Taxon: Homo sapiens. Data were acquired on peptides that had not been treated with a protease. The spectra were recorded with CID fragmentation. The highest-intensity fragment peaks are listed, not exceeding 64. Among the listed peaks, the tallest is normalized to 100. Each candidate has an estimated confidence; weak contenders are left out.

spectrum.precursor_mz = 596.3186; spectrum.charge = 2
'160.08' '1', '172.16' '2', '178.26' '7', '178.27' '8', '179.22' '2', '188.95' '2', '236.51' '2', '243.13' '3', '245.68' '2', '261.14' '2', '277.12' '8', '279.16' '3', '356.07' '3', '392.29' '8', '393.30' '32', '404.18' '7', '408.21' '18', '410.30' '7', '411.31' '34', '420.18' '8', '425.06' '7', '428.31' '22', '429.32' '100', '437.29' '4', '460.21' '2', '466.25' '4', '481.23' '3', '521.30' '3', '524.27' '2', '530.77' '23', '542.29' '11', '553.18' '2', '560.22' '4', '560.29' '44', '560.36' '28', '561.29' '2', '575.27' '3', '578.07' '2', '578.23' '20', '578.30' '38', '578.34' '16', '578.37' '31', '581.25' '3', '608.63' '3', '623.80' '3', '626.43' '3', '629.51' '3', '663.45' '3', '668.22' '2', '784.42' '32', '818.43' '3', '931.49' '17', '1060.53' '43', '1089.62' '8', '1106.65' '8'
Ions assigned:
ion	m/z
y2 +EL	261.14
y3 +F	408.21
y4 +I	521.30
y7 +PEA	818.43
b7	784.42
b8 +F	931.49
b9 +E	1060.53
y2-18	243.13
Suggested sequence: LPYPEAIFEL
Match probability: 0.50
Also possible: LPYPEAIFEI - 0.50
The I/L forms fit the peaks equally well.
Neutral mass: 1190.623 Da